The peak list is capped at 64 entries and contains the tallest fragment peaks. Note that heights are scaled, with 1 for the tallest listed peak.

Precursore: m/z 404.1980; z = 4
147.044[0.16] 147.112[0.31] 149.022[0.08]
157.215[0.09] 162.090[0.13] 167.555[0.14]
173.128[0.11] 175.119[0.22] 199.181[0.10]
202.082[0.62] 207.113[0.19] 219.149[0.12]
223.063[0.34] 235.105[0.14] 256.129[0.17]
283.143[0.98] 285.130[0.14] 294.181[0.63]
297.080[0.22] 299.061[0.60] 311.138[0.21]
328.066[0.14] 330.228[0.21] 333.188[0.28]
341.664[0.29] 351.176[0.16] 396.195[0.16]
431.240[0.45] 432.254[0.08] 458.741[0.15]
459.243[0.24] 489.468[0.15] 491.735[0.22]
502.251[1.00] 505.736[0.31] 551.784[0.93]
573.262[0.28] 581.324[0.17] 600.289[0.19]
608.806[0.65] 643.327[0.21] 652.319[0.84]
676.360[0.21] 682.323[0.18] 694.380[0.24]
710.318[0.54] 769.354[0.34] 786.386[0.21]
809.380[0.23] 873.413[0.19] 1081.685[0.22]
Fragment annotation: y1 +K 147.112, y2 +F 294.181, y3 +H 431.240, y8++ 502.251, y9++ +V 551.784, y10++ +N 608.806, y11++ +S 652.319, b2 +YF 311.138, y10-NH3++ 600.289, a2 283.143, internal SN 202.082, internal FS-CO 207.113, internal FS 235.105
Suggested sequence: YFSNVSVRDDHFK
Match confidence: confident, 99%
Other possibilities: none found
Taxon: Arabidopsis thaliana | Precursor neutral mass: 1612.763 Da

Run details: Sample from Arabidopsis thaliana. For digestion, trypsin was used.